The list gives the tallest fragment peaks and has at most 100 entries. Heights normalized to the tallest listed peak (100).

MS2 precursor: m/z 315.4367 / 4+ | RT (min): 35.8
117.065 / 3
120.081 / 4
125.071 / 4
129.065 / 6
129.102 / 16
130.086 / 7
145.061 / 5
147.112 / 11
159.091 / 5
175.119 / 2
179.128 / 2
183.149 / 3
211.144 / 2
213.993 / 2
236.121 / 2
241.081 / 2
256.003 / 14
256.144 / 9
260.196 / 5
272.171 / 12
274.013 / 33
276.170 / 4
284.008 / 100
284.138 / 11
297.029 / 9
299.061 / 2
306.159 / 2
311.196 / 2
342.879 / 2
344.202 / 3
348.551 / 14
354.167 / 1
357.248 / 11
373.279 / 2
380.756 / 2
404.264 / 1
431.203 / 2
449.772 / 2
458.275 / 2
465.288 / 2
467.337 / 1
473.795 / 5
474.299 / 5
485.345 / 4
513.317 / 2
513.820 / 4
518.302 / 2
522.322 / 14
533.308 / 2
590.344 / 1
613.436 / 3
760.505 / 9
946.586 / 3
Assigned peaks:
129.102,y1-18
348.551,y8(3+)
522.322,y8(2+)
147.112,y1
357.248,y3
760.505,y6
130.086,y1-17
260.196,y2
474.299,y7(2+) M+1
159.091,imm(W)
473.795,y7(2+)
145.061,b2
485.345,y4
120.081,imm(F)
117.065,a2
613.436,y5
946.586,y7
179.128,y3(2+)
380.756,y6(2+)
465.288,y7-17(2+)
590.344,WFKK internal
467.337,y4-18
404.264,FKK internal
Call: SGAPWFKKPLK
Assignment confidence: 0.99
Mods: none; Molecular formula: C62H95N15O13; Theoretical neutral mass: 1257.7234 Da; Precursor mass error: -4.5 ppm; Bonds covered: 9 of 10; Protein match: Nexilin (NEXN, Q0ZGT2); Location: 579-589; Taxon: Homo sapiens; Residues whose order the peaks leave open: S1-G2

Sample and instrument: Biological source: Homo sapiens. Enzyme: trypsin. Ion dissociation was performed by HCD.